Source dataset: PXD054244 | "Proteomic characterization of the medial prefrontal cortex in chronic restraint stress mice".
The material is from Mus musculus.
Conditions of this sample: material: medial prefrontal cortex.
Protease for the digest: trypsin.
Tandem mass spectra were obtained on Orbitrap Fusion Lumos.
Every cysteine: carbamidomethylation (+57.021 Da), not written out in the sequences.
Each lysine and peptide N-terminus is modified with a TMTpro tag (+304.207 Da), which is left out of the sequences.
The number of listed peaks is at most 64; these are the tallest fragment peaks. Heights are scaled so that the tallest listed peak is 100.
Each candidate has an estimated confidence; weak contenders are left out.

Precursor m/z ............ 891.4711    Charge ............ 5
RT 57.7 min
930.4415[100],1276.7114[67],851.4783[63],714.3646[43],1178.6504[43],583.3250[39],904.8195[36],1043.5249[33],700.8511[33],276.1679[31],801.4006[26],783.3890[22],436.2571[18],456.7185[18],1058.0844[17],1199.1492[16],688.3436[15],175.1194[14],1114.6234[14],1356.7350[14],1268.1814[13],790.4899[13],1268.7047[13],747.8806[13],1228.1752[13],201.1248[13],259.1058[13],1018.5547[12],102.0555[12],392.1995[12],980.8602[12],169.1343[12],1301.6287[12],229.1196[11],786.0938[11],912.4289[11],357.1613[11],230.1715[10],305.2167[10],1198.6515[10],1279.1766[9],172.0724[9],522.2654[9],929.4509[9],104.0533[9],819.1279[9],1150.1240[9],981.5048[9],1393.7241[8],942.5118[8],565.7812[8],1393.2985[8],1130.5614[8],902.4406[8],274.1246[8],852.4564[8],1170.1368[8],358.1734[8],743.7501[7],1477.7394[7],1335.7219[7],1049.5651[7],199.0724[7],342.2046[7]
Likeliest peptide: MFMSELSGNVIDICPVGALTSKPYAFTARPWETR 0.99
PTMs: only the fixed ones
Elemental formula: C188[13C]14H316N46[15N]4O56S3
Calculated monoisotopic mass: 4452.2930 Da
Mass error: +5.9 ppm
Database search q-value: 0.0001
Order not fixed by the main ion series: G8-N9, T20-K22, P23-R29, P30-E32
Peak identities:
930.4415[100] (b5),1276.7114[67] (y20++),851.4783[63] (y20+++),714.3646[43] (b3),1178.6504[43] (y18++),583.3250[39] (b2),904.8195[36] (y21+++),1043.5249[33] (b6),700.8511[33] (unassigned),276.1679[31] (y2),801.4006[26] (b4),783.3890[22] (b4-H2O),436.2571[18] (b1),456.7185[18] (unassigned),1058.0844[17] (y15++),1199.1492[16] (unassigned),688.3436[15] (y5),175.1194[14] (y1),1114.6234[14] (y16++),1356.7350[14] (y21++),1268.1814[13] (y20-NH3++),790.4899[13] (unassigned),1268.7047[13] (unassigned),747.8806[13] (y12++),1228.1752[13] (y19++),201.1248[13] (int LS),259.1058[13] (int SGN),1018.5547[12] (y24+++),102.0555[12] (imm. E),392.1995[12] (unassigned),980.8602[12] (y23+++),169.1343[12] (unassigned),1301.6287[12] (b9),229.1196[11] (int ID),786.0938[11] (y18+++),912.4289[11] (b5-H2O),357.1613[11] (int CPV),230.1715[10] (unassigned),305.2167[10] (whole tag),1198.6515[10] (unassigned),1279.1766[9] (unassigned),172.0724[9] (int GN),522.2654[9] (unassigned),929.4509[9] (unassigned),104.0533[9] (imm. M),819.1279[9] (y19+++),1150.1240[9] (y17++),981.5048[9] (unassigned),1393.7241[8] (unassigned),942.5118[8] (y22+++),565.7812[8] (unassigned),1393.2985[8] (unassigned),1130.5614[8] (b7),902.4406[8] (unassigned),274.1246[8] (int IC),852.4564[8] (unassigned),1170.1368[8] (y18-NH3++),358.1734[8] (int SGNV),743.7501[7] (unassigned),1477.7394[7] (y12-NH3),1335.7219[7] (unassigned),1049.5651[7] (y15-NH3++),199.0724[7] (unassigned),342.2046[7] (int IDI)